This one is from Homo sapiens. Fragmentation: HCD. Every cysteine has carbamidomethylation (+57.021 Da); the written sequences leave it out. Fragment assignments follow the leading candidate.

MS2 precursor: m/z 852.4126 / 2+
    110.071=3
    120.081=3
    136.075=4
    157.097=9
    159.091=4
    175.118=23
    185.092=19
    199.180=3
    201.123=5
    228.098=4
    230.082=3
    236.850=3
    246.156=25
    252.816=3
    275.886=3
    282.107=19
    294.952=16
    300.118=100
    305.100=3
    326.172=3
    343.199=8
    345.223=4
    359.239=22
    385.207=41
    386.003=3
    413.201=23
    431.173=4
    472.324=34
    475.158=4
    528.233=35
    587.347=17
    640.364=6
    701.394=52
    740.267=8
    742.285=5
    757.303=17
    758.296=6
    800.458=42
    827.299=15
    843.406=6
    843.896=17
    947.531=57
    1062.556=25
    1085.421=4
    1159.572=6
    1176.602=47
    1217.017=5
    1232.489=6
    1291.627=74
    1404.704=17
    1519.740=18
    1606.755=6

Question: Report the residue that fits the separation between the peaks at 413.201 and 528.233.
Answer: The spacing of 115.032 matches aspartate (D), whose residue mass is 115.027.

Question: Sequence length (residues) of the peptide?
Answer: Length: 15 residues.

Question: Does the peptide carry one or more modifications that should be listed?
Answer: No modification to report.

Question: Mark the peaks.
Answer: imm. F 120.081 | a2 157.097 | y1 175.118 | b2 185.092 | y2 246.156 | b3-H2O 282.107 | b3 300.118 | y3 359.239 | a4 385.207 | b4 413.201 | y4 472.324 | b5 528.233 | y5 587.347 | y6 701.394 | b7-NH3 740.267 | b7 757.303 | y7 800.458 | parent-H2O^2 843.406 | parent-NH3^2 843.896 | y8 947.531 | y9 1062.556 | y10-NH3 1159.572 | y10 1176.602 | b11 1232.489 | y11 1291.627 | y12 1404.704 | y13 1519.740 | y14 1606.755

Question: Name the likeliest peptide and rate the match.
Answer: PSDIDNDFVNDIIAR (high)

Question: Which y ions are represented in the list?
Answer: y1, y2, y3, y4, y5, y6, y7, y8, y9, y10, y11, y12, y13 and y14.

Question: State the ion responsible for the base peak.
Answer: m/z 300.118 is due to b3, that is, the first 3 residues (PSD), charge 1+.